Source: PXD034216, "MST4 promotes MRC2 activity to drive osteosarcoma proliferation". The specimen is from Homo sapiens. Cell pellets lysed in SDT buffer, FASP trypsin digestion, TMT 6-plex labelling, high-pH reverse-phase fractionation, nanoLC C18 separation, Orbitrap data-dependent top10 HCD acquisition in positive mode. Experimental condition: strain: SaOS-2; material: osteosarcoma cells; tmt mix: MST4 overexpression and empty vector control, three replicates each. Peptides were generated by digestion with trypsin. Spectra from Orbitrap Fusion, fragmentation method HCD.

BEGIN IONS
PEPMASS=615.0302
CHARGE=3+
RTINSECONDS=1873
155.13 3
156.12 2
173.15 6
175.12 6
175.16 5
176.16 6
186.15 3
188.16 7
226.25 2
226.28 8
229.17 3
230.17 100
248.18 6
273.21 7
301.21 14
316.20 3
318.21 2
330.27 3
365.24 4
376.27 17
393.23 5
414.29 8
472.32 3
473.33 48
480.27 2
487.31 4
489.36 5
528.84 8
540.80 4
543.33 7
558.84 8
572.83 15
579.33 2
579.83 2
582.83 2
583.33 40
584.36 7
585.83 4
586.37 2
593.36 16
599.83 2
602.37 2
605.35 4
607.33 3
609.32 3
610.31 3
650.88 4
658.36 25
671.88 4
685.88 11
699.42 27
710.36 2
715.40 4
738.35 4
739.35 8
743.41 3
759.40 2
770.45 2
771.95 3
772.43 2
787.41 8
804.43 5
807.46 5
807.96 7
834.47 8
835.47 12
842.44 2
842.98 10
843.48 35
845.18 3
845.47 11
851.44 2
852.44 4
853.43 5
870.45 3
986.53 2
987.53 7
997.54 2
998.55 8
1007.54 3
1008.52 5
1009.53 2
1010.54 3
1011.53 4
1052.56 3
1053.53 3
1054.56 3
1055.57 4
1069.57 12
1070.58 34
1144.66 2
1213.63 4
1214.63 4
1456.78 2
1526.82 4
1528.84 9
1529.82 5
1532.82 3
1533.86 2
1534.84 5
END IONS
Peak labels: 376.27: y1 +K[+229.1629], 473.33: y2 +P, 602.37: y3 +E, 699.42: y4 +P, 528.84: y5++ +K[+229.1629], 593.36: y6++ +E, 650.88: y7++ +D, 715.40: y8++ +E, 771.95: y9++ +L, 301.21: b1 +[+229.1629]-A, 414.29: b2 +L, 543.33: b3 +E, 658.36: b4 +D, 1144.66: b6 +EK[+229.1629], 572.83: b6++, 685.88: b8++ +PE, 584.36: y3-H2O, 273.21: a1, 230.17: intact tag
Candidates, best first:
1) [+229.1629]-ALEDEK[+229.1629]PEPK[+229.1629], probability 0.99
Modified residues: a TMT 6/10/11-plex tag on the N-terminus, a TMT 6/10/11-plex tag on K6 and a TMT 6/10/11-plex tag on K10
Molecular formula: C74[13C]12H142N15[15N]3O25
Theoretical neutral mass: 1842.0707 Da
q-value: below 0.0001
Species: Homo sapiens
Observed mass: 1842.069 Da